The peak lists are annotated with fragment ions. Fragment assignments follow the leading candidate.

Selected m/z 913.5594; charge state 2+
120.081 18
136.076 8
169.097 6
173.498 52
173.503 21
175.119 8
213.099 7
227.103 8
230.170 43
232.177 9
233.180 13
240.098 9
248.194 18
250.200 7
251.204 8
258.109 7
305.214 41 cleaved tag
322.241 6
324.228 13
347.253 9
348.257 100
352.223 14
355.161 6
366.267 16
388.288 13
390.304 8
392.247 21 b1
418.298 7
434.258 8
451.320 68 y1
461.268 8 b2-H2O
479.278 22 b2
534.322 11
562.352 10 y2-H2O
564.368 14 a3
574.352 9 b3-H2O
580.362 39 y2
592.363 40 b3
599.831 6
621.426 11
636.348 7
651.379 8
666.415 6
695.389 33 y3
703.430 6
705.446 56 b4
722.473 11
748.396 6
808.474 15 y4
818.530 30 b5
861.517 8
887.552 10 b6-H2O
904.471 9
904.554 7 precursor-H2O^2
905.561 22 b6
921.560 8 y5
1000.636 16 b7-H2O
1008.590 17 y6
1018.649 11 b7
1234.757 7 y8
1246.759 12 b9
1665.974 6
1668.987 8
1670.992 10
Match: [+304.2071]-SSILLSLIDEK[+304.2071]
P(correct): 99%
Could also be: none in contention
Molecular formula: C70[13C]14H146N14[15N]4O25; Error: -0.8 ppm; Share of listed intensity explained: 48%; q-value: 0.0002; Protein's organism: Rattus norvegicus; Precursor neutral mass: 1825.104 Da

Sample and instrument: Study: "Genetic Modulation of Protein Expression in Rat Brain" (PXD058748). This one is from Rattus norvegicus. Sample conditions: material: whole brain. The digesting enzyme was trypsin. For these measurements the instrument was Orbitrap Fusion and fragmentation was done by HCD.